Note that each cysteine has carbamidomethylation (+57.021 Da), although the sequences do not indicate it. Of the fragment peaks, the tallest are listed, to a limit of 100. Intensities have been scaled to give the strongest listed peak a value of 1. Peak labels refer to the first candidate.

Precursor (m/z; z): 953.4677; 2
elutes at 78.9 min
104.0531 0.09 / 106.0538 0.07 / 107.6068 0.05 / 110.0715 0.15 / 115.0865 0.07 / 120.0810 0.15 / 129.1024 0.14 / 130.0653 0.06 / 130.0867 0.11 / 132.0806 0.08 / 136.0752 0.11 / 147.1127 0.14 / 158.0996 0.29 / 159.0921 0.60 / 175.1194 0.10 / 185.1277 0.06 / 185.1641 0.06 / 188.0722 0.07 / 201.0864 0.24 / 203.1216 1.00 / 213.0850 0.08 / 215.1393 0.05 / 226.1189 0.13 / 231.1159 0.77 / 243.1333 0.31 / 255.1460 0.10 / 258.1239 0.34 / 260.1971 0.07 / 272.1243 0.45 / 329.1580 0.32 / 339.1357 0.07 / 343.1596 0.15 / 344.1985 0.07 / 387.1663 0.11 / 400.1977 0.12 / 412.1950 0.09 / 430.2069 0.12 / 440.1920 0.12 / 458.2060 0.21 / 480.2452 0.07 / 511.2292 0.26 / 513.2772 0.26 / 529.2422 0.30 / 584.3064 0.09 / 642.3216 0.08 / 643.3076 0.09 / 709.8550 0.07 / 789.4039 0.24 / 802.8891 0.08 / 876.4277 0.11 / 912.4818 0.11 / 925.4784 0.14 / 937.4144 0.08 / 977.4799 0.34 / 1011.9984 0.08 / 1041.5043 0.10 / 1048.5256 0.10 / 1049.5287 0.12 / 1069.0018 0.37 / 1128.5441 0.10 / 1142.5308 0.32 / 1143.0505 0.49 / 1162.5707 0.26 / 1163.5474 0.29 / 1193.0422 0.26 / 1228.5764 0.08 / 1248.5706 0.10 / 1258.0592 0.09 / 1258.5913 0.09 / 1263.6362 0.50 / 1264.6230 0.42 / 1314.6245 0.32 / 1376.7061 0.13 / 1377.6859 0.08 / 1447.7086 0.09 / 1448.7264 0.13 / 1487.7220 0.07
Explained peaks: 129.1024: y1-H2O; 130.0867: y1-NH3; 147.1127: y1; 159.0921: W immonium; 201.0864: b2; 260.1971: y2; 272.1243: b3; 329.1580: internal-AAW; 400.1977: internal-AAWA; 430.2069: y9-NH3 2+; 440.1920: b4-H2O; 458.2060: b4; 480.2452: y10-H2O 2+; 511.2292: b5-H2O; 529.2422: b5; 642.3216: b6; 789.4039: y8; 876.4277: y9; 977.4799: y10; 1048.5256: y11; 1049.5287: y11 iso1; 1162.5707: y12; 1263.6362: y13; 1376.7061: y14
Peptide matches:
#1 EAAWAITNATSGGSAEQIK picked at isotope +1 65%
#2 EAAWAITN[+0.9840]ATSGGSAEQIK 10%
#3 anything else 25%

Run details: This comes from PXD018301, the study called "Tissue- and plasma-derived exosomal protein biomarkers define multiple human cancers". Species listed for the study: Homo sapiens and Mus musculus. Conditions of this sample: material: exosomes from cell culture supernatant; extract: sequential ultracentrifugation, tryptic digest. Proteolytic enzyme: trypsin. Which fragmentation method? HCD.